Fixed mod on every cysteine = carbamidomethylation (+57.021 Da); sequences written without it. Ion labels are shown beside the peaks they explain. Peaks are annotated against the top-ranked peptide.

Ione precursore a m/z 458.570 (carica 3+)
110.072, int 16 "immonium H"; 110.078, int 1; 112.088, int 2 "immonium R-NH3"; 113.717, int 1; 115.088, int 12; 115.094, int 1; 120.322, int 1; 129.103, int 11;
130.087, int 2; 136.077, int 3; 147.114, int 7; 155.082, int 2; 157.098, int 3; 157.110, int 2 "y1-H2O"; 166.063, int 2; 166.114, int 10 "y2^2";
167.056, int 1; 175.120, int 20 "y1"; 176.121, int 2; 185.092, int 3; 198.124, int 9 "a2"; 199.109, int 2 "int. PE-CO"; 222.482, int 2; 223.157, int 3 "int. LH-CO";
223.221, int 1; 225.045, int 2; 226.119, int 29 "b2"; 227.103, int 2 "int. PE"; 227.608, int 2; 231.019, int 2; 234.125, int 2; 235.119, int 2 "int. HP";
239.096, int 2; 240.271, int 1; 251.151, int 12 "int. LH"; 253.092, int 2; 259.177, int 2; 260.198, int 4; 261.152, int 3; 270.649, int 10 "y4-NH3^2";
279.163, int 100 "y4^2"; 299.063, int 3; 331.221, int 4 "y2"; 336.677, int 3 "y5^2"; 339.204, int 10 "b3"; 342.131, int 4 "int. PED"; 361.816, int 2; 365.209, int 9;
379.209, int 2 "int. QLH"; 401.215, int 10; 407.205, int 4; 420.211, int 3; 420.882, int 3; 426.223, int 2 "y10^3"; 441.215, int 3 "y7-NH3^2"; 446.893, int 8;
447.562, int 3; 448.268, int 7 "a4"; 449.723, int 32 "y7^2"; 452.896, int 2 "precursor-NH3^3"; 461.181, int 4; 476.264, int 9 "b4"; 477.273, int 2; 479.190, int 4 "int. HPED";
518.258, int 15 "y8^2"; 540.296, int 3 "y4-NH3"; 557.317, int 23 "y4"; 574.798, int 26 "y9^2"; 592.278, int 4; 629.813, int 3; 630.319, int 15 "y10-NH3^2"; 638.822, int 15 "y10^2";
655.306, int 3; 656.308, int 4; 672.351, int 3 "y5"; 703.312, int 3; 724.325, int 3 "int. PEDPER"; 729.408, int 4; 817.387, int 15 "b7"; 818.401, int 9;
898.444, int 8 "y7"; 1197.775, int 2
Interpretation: PQLHPEDPERR, 90%
PTMs: none
Matched intensity: 73%
Bond coverage: 8 of 10
Protein: Large ribosomal subunit protein bL28m (MRPL28, Q13084)
Organism: Homo sapiens
Residues whose order the peaks leave open: P5-E6, P8-E9

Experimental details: Sample species: Homo sapiens. How were the ions fragmented? By HCD.